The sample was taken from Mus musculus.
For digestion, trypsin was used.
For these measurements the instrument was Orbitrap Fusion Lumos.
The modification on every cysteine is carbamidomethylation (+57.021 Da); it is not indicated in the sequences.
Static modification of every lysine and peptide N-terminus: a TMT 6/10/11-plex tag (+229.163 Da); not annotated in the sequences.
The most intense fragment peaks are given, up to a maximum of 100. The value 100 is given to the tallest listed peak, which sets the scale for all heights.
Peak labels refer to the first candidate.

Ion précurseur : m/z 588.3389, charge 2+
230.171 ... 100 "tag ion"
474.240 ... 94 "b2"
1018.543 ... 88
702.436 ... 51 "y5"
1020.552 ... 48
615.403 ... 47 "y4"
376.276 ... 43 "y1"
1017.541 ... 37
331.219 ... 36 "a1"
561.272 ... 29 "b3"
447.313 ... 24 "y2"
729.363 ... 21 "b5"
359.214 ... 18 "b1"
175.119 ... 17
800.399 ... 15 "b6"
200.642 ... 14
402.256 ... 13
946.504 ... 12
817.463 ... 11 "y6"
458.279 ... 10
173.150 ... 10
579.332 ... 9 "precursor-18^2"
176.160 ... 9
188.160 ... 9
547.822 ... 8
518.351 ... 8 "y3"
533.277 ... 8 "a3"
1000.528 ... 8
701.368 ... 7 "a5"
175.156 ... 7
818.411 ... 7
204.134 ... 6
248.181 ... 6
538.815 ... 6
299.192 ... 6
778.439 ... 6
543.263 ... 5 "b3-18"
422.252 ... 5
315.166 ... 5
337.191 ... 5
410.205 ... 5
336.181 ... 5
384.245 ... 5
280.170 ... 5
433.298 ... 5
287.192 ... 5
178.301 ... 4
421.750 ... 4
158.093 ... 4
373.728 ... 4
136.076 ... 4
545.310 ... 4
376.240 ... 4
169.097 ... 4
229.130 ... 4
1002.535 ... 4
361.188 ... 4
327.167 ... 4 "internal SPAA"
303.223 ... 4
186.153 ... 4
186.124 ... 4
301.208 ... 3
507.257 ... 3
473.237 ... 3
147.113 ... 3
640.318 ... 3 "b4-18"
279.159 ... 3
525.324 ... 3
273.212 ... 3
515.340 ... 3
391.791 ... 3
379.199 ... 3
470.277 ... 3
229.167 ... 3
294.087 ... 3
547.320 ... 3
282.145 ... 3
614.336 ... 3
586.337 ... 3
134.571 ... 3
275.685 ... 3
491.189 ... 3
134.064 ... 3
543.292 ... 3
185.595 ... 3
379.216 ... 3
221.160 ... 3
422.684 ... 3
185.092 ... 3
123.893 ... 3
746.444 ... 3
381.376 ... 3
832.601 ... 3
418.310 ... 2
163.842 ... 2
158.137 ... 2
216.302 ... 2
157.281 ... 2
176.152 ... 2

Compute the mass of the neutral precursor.
Using (m/z − 1.00728) × 2, the mass is 1174.663 Da.

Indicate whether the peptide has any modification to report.
No, none to report.

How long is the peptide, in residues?
7 residues in total.

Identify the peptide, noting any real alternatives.
EDSPAAK (99%)